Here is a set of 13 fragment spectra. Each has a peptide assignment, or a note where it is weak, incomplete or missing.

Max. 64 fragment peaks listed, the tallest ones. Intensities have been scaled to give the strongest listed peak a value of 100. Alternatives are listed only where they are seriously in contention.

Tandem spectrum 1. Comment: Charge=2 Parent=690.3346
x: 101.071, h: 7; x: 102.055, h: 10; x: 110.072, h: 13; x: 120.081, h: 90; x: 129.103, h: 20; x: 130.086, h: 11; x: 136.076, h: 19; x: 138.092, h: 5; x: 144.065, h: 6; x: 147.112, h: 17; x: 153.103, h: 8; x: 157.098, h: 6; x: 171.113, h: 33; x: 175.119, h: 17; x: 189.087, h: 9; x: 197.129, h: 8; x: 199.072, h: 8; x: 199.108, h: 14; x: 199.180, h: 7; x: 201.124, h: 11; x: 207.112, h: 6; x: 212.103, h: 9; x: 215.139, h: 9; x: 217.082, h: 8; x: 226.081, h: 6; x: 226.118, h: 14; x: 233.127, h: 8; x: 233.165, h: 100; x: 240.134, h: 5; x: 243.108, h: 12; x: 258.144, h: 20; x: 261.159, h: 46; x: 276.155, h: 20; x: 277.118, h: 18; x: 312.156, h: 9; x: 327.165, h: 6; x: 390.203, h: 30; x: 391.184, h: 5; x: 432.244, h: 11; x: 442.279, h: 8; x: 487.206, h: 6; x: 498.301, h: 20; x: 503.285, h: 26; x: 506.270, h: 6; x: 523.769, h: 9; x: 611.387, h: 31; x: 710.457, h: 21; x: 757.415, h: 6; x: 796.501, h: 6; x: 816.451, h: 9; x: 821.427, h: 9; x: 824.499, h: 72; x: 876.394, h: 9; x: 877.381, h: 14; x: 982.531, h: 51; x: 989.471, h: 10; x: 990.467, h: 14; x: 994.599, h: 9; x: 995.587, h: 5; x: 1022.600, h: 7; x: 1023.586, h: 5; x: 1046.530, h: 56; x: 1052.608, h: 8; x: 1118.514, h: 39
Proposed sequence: LFEIDEELN(+0.98)EK 98%
Modifications: deamidation on N9 | Molecular formula: C61H94N12O24 | Intensity explained: 40% | Taxon: Bacillus subtilis | Order taken from the database: L1-F2, D5-E7
Peak annotations:
233.17: a2+
120.08: imm. F
261.16: b2+
390.20: b3+
503.29: b4+
276.16: y2+
258.14: y2-H2O+
129.10: y1-H2O+
147.11: y1+
877.38: y7+
990.47: y8+
130.09: y1-NH3+
989.47: b8+
102.06: imm. E
876.39: b7+
487.21: int(EIDE)
391.18: y3+

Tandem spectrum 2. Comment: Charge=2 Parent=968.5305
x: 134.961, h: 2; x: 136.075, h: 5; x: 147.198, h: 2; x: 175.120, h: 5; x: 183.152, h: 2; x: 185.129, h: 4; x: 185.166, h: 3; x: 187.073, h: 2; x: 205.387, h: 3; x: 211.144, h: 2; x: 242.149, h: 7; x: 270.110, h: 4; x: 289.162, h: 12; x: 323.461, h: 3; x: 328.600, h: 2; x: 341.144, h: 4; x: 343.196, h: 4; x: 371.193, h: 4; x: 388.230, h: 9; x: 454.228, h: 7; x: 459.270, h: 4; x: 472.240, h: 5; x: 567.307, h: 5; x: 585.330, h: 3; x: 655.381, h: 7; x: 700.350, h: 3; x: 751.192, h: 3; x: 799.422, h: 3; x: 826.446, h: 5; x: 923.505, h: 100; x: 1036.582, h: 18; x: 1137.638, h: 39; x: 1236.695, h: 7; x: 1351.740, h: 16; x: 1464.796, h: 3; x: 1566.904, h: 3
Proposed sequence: LAGQ(+0.98)TIDVTLPGNPVAVGGR 99%
Modifications: deamidation on Q4 | Molecular formula: C84H142N24O28 | Intensity explained: 88% | Taxon: Bacillus subtilis | Order taken from the database: L1-A2, G12-N13, P14-V15
Peak annotations:
923.51: y10+
1137.64: y12+
1036.58: y11+
1351.74: y14+
289.16: y3+
388.23: y4+
655.38: y7+
1236.70: y13+
454.23: b5-H2O+
242.15: b3+
472.24: b5+
567.31: b6-H2O+
175.12: y1+
826.45: y9+
343.20: a4+
371.19: b4+
185.13: b2+
459.27: y5+
585.33: b6+
700.35: b7+
799.42: b8+
1464.80: y15+
211.14: int(LP)
187.07: int(GQ(+0.98))

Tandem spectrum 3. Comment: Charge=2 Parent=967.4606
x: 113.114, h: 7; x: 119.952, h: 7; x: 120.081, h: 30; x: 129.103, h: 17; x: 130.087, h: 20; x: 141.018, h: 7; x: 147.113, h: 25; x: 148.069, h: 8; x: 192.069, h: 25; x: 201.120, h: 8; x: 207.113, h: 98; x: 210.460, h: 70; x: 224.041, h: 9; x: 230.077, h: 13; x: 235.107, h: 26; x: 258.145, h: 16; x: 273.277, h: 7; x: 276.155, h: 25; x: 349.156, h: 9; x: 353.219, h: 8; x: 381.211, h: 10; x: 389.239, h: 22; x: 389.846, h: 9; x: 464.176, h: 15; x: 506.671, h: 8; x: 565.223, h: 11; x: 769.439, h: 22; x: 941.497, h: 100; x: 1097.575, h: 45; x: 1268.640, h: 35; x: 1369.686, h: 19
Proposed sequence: SFNDTTGNGVGDLN(-17.03)GIIEK 70%; or something else 30%
Peak annotations:
941.50: y9+
207.11: a2+
1097.58: y11+
1268.64: y13+
120.08: imm. F
235.11: b2+
147.11: y1+
276.16: y2+
389.24: y3+
769.44: y7+
130.09: y1-NH3+
1369.69: y14+
129.10: y1-H2O+
258.15: y2-H2O+
464.18: b4+
230.08: int(ND)
565.22: b5+
381.21: int(LN(-17.03)GI)
349.16: b3+

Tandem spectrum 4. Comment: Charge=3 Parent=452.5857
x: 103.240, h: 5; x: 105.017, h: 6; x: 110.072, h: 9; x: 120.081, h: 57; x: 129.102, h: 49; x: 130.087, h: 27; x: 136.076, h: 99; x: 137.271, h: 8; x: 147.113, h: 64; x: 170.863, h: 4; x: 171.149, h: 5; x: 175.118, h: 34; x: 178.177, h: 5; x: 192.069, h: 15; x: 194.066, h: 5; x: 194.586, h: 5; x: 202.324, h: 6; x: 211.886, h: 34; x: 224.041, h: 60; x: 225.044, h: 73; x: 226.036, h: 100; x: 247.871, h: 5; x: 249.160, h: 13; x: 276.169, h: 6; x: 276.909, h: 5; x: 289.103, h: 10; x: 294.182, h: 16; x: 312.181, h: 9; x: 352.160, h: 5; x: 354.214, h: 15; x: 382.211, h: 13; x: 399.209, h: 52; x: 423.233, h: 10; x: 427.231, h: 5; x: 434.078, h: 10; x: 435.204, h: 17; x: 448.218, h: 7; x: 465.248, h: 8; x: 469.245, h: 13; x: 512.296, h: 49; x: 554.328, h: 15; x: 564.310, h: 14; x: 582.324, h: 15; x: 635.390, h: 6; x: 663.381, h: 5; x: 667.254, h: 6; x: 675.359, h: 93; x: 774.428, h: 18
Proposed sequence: KN(-17.03)GVSIVYISHR 70%; or something else 30%
Peak annotations:
136.08: imm. Y
675.36: y5+
399.21: y3+
512.30: y4+
175.12: y1+
774.43: y6+
582.32: b6+
554.33: a6+
354.21: a4+
564.31: b6-H2O+
382.21: b4+
469.25: b5+
312.18: y2+
110.07: imm. H
663.38: b7-H2O+

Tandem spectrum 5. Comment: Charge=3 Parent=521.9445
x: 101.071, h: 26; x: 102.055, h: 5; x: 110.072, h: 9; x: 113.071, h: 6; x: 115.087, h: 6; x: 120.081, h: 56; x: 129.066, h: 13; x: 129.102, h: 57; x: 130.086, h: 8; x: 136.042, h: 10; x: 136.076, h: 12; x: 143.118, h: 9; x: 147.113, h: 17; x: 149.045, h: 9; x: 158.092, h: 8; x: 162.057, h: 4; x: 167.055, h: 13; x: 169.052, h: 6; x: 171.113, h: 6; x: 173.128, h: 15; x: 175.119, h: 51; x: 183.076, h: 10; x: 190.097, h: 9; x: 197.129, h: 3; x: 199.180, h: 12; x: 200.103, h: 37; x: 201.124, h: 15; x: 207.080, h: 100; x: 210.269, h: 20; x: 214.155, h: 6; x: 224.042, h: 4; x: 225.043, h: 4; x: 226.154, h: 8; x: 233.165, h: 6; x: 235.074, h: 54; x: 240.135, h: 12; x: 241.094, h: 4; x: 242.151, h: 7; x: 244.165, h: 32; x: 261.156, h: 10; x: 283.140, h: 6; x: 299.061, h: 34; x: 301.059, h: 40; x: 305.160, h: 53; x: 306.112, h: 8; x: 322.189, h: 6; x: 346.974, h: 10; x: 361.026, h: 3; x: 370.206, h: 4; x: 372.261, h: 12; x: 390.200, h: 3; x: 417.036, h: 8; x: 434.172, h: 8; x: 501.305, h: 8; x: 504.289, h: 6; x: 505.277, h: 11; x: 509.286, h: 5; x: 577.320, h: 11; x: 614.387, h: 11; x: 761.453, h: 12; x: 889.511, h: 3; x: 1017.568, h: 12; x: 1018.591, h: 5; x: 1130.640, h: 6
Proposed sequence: M(+31.99)AAQIGAQFLEKPK 85%; or something else 15%
Modifications: dioxidation on M1 | Molecular formula: C69H114N18O21S | Intensity explained: 48% | Taxon: Bacillus subtilis | Order taken from the database: M1-A2, G6-A7
Peak annotations:
207.08: a2+
129.10: y1-H2O+
120.08: imm. F
235.07: b2+
244.17: y2+
101.07: imm. Q
147.11: y1+
1017.57: y9+
761.45: y6+
372.26: y3+
614.39: y5+
136.04: a1+
130.09: y1-NH3+
306.11: b3+
434.17: b4+
501.31: y4+
226.15: y2-H2O+
242.15: y4-H2O++
1130.64: y10+
102.06: imm. E
509.29: y9++
370.21: int(AQIG)
390.20: int(FLE)
889.51: y7+

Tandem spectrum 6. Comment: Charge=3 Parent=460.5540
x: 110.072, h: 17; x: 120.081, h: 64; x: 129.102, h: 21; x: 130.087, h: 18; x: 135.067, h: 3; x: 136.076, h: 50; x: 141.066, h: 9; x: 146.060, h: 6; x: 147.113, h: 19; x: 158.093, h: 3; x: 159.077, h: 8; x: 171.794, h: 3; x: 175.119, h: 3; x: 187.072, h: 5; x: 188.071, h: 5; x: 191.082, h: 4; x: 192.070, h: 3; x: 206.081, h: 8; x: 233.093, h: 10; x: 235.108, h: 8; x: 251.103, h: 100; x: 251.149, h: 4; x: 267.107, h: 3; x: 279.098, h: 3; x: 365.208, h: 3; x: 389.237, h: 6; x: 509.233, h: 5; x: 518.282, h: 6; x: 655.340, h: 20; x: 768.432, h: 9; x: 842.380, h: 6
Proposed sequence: not identified

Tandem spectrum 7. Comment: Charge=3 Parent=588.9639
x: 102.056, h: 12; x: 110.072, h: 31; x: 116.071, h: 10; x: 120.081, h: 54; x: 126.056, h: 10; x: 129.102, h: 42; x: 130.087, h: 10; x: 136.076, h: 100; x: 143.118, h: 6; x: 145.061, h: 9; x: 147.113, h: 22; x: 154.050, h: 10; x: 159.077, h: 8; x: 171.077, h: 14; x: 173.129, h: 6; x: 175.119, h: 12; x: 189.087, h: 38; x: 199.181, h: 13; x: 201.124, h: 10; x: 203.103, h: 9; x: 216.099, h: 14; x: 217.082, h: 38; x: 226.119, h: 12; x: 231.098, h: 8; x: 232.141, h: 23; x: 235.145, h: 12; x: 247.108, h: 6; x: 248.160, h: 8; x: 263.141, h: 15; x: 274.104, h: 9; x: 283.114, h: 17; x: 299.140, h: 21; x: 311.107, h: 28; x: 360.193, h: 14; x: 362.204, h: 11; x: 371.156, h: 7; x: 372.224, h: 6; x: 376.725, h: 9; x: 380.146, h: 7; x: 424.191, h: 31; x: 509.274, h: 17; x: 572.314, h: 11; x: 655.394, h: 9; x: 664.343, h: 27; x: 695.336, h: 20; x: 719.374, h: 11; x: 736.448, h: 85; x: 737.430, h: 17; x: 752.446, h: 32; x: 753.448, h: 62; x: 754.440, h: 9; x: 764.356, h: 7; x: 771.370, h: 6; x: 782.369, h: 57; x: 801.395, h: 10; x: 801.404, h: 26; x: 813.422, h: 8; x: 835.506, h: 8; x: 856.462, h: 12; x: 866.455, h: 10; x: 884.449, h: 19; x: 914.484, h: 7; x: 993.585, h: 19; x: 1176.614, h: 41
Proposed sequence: LLE(+14.02)HETFVSGEFNTK 45%; or LLEHE(+14.02)TFVSGEFNTK 45%; or something else 10%
Same sequence; the site is what is uncertain.
Taxon: Bacillus subtilis
Peak annotations for the leading candidate:
782.37: y7+
120.08: imm. F
129.10: y1-H2O+
110.07: imm. H
147.11: y1+
695.34: y6+
884.45: b7+
509.27: y4+
360.19: b6-H2O++
199.18: a2+
856.46: a7+
102.06: imm. E
719.37: b6-H2O+
362.20: y3+
130.09: y1-NH3+
116.07: y2-NH3++
274.10: int(SGE)
248.16: y2+
764.36: y7-H2O+

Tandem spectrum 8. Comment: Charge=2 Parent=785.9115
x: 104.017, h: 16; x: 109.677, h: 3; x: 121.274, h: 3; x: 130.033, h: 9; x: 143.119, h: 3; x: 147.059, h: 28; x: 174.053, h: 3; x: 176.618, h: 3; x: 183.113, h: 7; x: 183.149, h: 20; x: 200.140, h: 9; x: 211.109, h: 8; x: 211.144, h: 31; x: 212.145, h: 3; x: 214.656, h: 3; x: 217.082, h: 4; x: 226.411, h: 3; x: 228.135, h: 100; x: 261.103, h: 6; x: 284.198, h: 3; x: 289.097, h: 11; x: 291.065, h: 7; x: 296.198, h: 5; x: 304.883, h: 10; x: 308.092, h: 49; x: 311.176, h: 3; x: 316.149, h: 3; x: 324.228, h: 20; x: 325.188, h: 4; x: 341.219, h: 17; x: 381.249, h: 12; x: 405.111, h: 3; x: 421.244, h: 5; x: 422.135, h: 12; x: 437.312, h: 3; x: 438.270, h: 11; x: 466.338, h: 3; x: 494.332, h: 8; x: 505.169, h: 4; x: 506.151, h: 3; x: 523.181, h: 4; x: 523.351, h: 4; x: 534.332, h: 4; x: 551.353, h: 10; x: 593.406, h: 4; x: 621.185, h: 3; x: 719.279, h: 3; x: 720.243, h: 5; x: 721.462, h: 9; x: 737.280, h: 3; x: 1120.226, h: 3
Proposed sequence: LNIPIIGIVDTNC[+71.0371]D 90%
Taxon: Bacillus subtilis
Peak annotations:
228.14: b2+
308.09: y2+
211.14: int(IP)
324.23: int(IPI)
183.15: int(IP-CO)
341.22: b3+
422.14: y3+
381.25: int(PIIG)
438.27: b4+
289.10: int(NC[+71.0371])
551.35: b5+
200.14: a2+
721.46: b7+
494.33: int(PIIGI)
211.11: b2-NH3+
261.10: int(NC[+71.0371]-CO)
421.24: b4-NH3+
505.17: y4-H2O+
217.08: int(DT)
534.33: b5-NH3+
523.18: y4+
593.41: int(PIIGIV)
325.19: int(NIP)
506.15: y4-NH3+
405.11: y3-NH3+
437.31: int(IPII)
284.20: int(IIG)
621.19: y5-NH3+
737.28: y6+
316.15: int(VDT)
212.15: int(IP) isotope

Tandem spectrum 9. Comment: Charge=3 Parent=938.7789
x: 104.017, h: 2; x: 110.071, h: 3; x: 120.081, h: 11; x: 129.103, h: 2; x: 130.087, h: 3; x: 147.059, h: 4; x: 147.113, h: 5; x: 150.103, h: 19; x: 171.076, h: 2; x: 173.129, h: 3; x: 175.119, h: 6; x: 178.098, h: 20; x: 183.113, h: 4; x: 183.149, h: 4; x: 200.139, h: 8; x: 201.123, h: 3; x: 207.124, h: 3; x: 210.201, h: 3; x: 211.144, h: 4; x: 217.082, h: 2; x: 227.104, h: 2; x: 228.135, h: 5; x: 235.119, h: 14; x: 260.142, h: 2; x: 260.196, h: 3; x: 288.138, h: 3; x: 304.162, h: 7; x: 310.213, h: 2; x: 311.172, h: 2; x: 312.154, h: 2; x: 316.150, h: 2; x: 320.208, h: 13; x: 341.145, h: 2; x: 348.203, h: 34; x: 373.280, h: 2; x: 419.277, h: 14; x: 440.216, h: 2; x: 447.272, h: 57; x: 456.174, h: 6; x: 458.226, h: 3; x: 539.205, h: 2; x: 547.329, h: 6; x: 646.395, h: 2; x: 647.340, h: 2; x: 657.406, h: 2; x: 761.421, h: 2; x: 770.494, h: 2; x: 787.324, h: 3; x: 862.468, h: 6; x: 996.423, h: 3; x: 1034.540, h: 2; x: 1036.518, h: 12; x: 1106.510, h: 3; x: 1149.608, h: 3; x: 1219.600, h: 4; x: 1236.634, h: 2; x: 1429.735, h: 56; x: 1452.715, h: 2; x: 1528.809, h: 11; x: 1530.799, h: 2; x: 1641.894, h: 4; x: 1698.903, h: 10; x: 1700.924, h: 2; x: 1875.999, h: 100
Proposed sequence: QVTEPENDTFTVDTSLC[+71.0371]TDVC[+71.0371]LLK selected as M+1 90%
Taxon: Bacillus subtilis
Peak annotations:
1036.52: y8+
120.08: imm. F
200.14: a2+
862.47: y7+
547.33: y4+
147.11: y1+
228.14: b2+
1219.60: y10-NH3+
260.20: y2+
1149.61: y9+
458.23: b4+
996.42: b9-H2O+
130.09: y1-NH3+
129.10: y1-H2O+
440.22: b4-H2O+
312.15: b3-NH3+
1452.72: y12+
1236.63: y10+
646.40: y5+
761.42: y6+
373.28: y3+
311.17: b3-H2O+

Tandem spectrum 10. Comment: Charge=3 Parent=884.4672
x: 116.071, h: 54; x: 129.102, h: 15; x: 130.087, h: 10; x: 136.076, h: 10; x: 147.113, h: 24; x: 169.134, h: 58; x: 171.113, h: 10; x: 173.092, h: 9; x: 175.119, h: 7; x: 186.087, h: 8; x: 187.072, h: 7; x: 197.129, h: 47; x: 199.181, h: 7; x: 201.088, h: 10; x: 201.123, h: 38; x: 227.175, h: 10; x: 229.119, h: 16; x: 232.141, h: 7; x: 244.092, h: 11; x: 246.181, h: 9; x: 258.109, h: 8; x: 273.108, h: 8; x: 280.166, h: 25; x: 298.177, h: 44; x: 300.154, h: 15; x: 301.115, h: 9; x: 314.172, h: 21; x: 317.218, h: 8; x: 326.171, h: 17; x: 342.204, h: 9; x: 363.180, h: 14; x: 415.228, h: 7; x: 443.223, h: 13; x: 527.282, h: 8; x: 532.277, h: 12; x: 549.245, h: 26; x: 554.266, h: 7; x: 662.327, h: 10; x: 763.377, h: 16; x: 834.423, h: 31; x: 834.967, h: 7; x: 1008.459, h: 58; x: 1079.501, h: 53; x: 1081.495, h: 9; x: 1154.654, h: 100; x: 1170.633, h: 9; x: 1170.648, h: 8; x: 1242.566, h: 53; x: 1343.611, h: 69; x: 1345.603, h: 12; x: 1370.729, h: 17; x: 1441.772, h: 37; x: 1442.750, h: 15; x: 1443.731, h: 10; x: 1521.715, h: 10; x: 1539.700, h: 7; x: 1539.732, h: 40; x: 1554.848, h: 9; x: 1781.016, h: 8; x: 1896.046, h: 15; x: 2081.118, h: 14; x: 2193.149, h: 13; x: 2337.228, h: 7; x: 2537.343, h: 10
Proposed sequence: LGE(+14.02)EQNADILIATDPDADRLGIAVK 50%; or LGEE(+14.02)QNADILIATDPDADRLGIAVK 35%
Same sequence; the site is what is uncertain.
Taxon: Bacillus subtilis
Peak annotations for the leading candidate:
1154.65: y11+
1441.77: y14+
147.11: y1+
314.17: b3+
1370.73: y13+
1896.05: y18+
300.15: int(ADI)
129.10: y1-H2O+
2081.12: y20+
171.11: b2+
130.09: y1-NH3+
342.20: int(DIL)
246.18: y2+
1554.85: y15+
301.12: int(NAD)
317.22: y3+
1781.02: y17+

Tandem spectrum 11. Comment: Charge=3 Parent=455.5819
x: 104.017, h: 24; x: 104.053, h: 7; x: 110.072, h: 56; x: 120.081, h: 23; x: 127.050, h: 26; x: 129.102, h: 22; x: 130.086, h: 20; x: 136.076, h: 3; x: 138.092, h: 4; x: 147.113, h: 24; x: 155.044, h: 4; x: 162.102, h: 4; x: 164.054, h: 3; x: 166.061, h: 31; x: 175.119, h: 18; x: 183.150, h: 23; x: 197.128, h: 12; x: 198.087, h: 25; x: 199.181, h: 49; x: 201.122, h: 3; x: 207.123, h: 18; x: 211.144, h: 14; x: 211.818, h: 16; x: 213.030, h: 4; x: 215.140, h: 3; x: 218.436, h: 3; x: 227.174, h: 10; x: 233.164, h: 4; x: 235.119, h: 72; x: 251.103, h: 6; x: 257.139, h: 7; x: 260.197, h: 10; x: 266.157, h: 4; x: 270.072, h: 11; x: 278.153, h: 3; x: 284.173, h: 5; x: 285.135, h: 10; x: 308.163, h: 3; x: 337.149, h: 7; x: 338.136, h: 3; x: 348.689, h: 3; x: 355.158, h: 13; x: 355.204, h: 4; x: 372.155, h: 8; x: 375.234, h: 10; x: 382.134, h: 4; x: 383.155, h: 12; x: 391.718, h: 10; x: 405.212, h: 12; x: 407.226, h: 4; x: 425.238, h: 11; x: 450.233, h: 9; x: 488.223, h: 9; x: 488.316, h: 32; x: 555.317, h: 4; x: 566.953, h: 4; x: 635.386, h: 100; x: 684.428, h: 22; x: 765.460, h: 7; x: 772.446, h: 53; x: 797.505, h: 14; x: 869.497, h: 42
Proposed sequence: N(-17.03)GDLLPHFITVR 70%; or something else 30%
Peak annotations:
635.39: y5+
110.07: imm. H
772.45: y6+
869.50: y7+
488.32: y4+
127.05: a2+
120.08: imm. F
175.12: y1+
355.16: a4+
383.16: b4+
270.07: b3+
375.23: y3+
155.04: b2+

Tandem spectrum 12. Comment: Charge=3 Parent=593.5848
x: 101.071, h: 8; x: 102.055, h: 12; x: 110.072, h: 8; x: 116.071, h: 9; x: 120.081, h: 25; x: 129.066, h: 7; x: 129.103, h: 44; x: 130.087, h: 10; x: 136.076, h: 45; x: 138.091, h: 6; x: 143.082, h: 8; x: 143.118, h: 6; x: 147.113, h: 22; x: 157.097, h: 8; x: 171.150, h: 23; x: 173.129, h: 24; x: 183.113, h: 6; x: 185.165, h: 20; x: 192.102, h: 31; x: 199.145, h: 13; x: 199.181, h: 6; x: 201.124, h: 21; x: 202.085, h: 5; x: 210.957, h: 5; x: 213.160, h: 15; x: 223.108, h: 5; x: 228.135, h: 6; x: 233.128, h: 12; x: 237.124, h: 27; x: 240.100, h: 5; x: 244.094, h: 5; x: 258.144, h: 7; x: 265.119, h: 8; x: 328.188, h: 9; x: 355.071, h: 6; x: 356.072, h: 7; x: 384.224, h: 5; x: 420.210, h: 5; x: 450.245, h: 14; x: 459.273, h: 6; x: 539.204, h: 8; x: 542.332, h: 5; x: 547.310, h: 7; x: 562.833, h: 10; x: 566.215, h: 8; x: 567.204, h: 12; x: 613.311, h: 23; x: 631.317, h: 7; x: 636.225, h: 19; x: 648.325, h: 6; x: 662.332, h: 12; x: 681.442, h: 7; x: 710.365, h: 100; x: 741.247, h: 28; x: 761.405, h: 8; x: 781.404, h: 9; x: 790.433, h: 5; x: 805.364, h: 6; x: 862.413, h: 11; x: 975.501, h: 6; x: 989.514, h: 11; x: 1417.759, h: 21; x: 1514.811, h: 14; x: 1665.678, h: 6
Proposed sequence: LNEADC(+71.04)EQAPYFQR plus an aluminium ion in place of three protons (+23.958 Da), site not determined 40%; or something else 60%
Peak annotations:
710.37: y5+
136.08: imm. Y
741.25: b6+
120.08: imm. F
613.31: y4+
450.25: y3+
567.20: b5+
102.06: imm. E
781.40: y6+
539.20: a5+
101.07: imm. Q
1665.68: y13+
228.14: b2+

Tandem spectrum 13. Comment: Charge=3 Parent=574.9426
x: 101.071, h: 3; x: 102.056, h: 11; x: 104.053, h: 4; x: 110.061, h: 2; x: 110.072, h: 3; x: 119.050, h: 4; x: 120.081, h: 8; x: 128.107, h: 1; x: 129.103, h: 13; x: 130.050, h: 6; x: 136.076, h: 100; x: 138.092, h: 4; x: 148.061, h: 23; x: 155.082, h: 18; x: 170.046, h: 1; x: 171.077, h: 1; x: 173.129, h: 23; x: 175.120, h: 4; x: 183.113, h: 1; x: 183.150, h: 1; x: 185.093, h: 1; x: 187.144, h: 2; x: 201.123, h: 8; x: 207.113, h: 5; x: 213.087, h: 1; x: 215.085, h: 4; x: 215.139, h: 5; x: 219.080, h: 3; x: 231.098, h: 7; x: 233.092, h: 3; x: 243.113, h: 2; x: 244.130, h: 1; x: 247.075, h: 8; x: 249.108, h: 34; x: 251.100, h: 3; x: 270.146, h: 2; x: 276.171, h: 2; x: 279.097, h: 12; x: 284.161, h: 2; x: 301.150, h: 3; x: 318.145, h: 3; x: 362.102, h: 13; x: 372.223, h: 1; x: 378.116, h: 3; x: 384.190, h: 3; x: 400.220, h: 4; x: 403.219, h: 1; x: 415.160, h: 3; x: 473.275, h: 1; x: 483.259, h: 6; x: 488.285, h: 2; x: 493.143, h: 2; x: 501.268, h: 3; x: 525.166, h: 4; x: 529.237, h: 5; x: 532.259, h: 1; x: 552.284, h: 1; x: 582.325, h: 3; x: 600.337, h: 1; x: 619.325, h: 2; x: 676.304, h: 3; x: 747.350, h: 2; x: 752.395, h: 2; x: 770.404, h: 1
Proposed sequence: RQEN(+0.98)FAEEVMNQVK 45%; or RQ(+0.98)ENFAEEVMNQVK 15%; or something else 40%
Same sequence; the site is what is uncertain.
Peak annotations for the leading candidate:
129.10: y1-H2O+
102.06: imm. E
120.08: imm. F
529.24: b4+
104.05: imm. M
676.30: b5+
101.07: imm. Q
747.35: b6+
619.33: y5+
488.29: y4+

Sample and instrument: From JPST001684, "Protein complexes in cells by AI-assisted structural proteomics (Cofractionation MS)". organism=Bacillus subtilis subsp. subtilis str. 168. The enzyme used for digestion was trypsin. Instrument = Q Exactive.